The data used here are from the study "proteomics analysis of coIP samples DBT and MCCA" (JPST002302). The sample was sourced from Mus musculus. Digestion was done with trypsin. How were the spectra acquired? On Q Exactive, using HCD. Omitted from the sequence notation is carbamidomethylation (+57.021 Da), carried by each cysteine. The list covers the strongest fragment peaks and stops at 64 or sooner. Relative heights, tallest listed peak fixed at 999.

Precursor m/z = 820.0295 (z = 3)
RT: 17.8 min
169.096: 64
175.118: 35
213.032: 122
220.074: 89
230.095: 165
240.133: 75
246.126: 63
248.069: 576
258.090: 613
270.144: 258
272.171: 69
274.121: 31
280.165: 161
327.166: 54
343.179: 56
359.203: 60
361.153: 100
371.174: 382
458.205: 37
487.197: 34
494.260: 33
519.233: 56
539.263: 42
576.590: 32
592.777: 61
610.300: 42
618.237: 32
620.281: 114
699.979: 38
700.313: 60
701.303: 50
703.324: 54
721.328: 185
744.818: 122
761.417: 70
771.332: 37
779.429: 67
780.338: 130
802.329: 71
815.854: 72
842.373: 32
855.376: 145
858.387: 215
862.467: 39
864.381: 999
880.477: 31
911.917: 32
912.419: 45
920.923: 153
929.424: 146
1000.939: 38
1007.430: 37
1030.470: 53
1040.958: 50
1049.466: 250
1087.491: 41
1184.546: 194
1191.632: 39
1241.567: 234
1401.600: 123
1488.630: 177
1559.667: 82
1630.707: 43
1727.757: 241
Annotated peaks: 175.118: y1 +R, 272.171: y2 +P, 359.203: y3 +S, 519.233: y4 +C, 620.281: y5 +T, 721.328: y6 +T, 858.387: y7 +H, 929.424: y8 +A, 1030.470: y9 +T, 1087.491: y10 +G, 1184.546: y11 +P, 592.777: y11^2+, 1241.567: y12 +G, 1401.600: y13 +C, 701.303: y13^2+, 1488.630: y14 +S, 744.818: y14^2+, 1559.667: y15 +A, 780.338: y15^2+, 1630.707: y16 +A, 815.854: y16^2+, 1727.757: y17 +P, 864.381: y17^2+, 920.923: y18^2+ +L, 1000.939: y19^2+ +C, 1049.466: y20^2+ +P, 699.979: y20^3+, 248.069: b2 +SC, 361.153: b3 +L, 458.205: b4 +P, 618.237: b5 +C, 703.324: y6-H2O, 771.332: y15-H2O^2+, 855.376: y17-H2O^2+, 911.917: y18-H2O^2+, 912.419: y18-NH3^2+, 1040.958: y20-NH3^2+, 220.074: a2, 169.096: int. PA, 230.095: int. PC-CO, 240.133: int. PAA, 246.126: int. CL-CO, 258.090: int. PC, 274.121: int. CL, 327.166: int. PAAS, 371.174: int. CLP, 487.197: int. PAASC, 539.263: int. PCLPA, 610.300: int. PCLPAA, 700.313: y20^3+ iso1
Possible identities:
#1 SCLPCLPAASCGPGTAHTTCSPR 0.99
Modified residues: only the fixed ones
Chemical formula: C98H160N32O34S4
Precursor mass error: +0.4 ppm
Bonds covered: 21 of 22
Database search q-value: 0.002